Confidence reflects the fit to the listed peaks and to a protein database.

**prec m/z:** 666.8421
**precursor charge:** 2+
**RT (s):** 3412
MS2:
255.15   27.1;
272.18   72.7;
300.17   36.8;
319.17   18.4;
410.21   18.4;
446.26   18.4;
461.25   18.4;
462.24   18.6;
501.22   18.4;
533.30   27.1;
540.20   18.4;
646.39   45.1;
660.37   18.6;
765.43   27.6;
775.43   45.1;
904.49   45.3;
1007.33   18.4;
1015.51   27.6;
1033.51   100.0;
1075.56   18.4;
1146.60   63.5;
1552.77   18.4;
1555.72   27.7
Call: WLEEELSTLGR, almost certain, 99%
Formula: C59H93N15O20
Calculated mass: 1331.6721 Da
Mass error: -1.9 ppm
Share of listed intensity explained: 64%
Bonds covered: 6 of 10
Protein match: Coiled-coil domain-containing protein 141 (Ccdc141, E9Q8Q6)
Taxon: Mus musculus
Precursor neutral mass: 1331.670 Da
Identified fragments: 272.18 -> a(2), 300.17 -> b(2), 501.22 -> LEEE internal, 533.30 -> y(5), 646.39 -> y(6), 775.43 -> y(7), 904.49 -> y(8), 1015.51 -> y(9)-H2O, 1033.51 -> y(9), 1146.60 -> y(10)

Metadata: Sample from Mus musculus. Brain capillary fractions isolated from single mouse brains and whole brain lysates; trypsin digestion with phase transfer surfactant; nanoLC on TripleTOF, information-dependent acquisition (IDA) and DIA/SWATH for quantification. Experimental condition: time: adult. Protein digestion was performed with trypsin. The instrument was TripleTOF 5600.